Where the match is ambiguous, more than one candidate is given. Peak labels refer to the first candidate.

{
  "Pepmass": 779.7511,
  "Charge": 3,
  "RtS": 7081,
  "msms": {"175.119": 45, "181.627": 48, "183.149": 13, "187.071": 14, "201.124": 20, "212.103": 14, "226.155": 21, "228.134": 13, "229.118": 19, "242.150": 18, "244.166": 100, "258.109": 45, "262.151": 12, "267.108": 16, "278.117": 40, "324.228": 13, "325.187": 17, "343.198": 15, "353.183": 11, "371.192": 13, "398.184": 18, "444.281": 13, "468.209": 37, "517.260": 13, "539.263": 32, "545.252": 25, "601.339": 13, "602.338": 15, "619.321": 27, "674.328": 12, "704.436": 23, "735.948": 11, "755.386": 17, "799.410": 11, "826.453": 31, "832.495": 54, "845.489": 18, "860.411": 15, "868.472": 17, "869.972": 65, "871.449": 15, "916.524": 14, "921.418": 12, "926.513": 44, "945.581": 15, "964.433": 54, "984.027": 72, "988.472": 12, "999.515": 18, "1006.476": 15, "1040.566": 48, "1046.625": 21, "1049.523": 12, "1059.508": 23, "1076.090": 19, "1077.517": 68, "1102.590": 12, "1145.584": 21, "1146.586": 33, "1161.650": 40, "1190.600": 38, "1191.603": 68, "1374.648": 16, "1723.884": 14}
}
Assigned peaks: nothing assigned
Sequences that fit: unassigned
Observed mass: 2336.231 Da

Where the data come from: The biological source of the sample is Cricetulus griseus. Experimental condition: strain: CHO-K1GS (non-antibody producing); material: cell pellet; medium: CD FortiCHO with 4 mM L-glutamine; treatment: cycloheximide before harvest; dose: 100 µg/ml for 5 min; time: 96 h (exponential phase). The protein sample was treated with trypsin for digestion. Setup: Orbitrap Eclipse, HCD.